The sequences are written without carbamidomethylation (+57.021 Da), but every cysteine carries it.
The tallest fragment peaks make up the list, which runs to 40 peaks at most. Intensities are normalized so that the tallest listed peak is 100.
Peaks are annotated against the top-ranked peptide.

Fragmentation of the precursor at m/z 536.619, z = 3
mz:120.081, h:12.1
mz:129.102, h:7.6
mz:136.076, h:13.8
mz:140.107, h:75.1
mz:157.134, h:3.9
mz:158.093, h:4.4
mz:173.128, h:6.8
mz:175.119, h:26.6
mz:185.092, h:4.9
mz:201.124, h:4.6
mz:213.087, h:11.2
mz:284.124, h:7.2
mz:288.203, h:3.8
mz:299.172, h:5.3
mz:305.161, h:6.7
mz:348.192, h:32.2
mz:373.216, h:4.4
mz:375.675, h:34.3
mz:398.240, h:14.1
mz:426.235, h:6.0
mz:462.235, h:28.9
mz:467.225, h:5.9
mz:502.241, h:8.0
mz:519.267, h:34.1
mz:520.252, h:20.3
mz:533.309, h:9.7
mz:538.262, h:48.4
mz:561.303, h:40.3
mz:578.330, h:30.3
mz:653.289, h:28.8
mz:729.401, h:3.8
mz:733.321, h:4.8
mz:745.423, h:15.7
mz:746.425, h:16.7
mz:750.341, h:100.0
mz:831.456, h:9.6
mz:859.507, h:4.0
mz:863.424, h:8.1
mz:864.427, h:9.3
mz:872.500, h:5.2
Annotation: 136.076 immonium Y, 158.093 y1-NH3, 175.119 y1, 185.092 internal-PD-CO, 213.087 internal-PD, 284.124 internal-PDA, 299.172 internal-K[+56.0262]N, 348.192 b2, 373.216 b5^2+, 375.675 y6^2+, 398.240 internal-K[+56.0262]NV, 462.235 b3, 467.225 y3, 520.252 y4-H2O, 533.309 a4, 538.262 y4, 561.303 b4, 653.289 y5, 733.321 y6-NH3, 745.423 b5, 750.341 y6, 863.424 y7
Likeliest peptide: YK[+56.0262]NVK[+56.0262]LPDAYER
Confidence: 0.80
Precursor neutral mass: 1606.835 Da

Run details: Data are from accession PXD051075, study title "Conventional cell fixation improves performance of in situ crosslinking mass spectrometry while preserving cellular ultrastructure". Organisms in this study: Escherichia coli and Homo sapiens. Sample details: strain: A549; material: cells; treatment: no fixation; dose: 1 mM labeling reagent; time: 30 min labeling; medium: Ham's F-12K with 10% FBS. Proteins were digested with trypsin. Data were collected with HCD fragmentation on Orbitrap Eclipse.